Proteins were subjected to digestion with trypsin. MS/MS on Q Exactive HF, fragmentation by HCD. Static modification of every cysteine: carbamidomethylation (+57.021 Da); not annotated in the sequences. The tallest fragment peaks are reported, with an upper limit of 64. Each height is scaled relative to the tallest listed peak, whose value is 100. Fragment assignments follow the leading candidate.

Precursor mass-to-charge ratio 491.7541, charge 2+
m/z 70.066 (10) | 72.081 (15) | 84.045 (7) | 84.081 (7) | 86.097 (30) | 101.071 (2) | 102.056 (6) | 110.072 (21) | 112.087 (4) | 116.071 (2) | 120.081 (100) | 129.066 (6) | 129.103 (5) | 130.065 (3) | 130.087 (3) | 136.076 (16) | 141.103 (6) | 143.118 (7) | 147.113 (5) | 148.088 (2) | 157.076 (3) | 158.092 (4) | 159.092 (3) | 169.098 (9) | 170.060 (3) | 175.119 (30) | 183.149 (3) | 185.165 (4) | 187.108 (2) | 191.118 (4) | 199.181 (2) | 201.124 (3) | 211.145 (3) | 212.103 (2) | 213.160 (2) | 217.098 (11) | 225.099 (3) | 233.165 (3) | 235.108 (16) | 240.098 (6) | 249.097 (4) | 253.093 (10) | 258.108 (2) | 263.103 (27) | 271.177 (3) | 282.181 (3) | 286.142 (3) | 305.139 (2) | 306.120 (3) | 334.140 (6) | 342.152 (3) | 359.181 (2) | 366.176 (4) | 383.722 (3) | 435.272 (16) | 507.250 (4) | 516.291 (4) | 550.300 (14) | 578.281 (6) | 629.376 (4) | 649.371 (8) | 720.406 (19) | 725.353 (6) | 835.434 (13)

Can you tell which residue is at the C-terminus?
Arginine, written R.

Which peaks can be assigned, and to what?
175.119 y1+, 435.272 y3+, 550.300 y4+, 649.371 y5+, 720.406 y6+, 835.434 y7+, 263.103 b2+, 334.140 b3+, 158.092 y1-NH3+, 271.177 y2-NH3+, 235.108 a2+, 286.142 internal-DAV, 72.081 immonium V, 86.097 immonium L/I, 112.087 immonium R-NH3, 120.081 immonium F

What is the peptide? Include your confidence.
FDAVDFIR (0.99)

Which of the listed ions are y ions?
y1, y3, y4, y5, y6 and y7.

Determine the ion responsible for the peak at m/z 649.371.
That's y5+ at m/z 649.371, in other words the last 5 residues (VDFIR), charge 1+.

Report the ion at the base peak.
At m/z 120.081: immonium F, corresponding to the immonium ion of phenylalanine.

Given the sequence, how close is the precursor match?
theoretical_mz=491.7533; error=+1.7 ppm.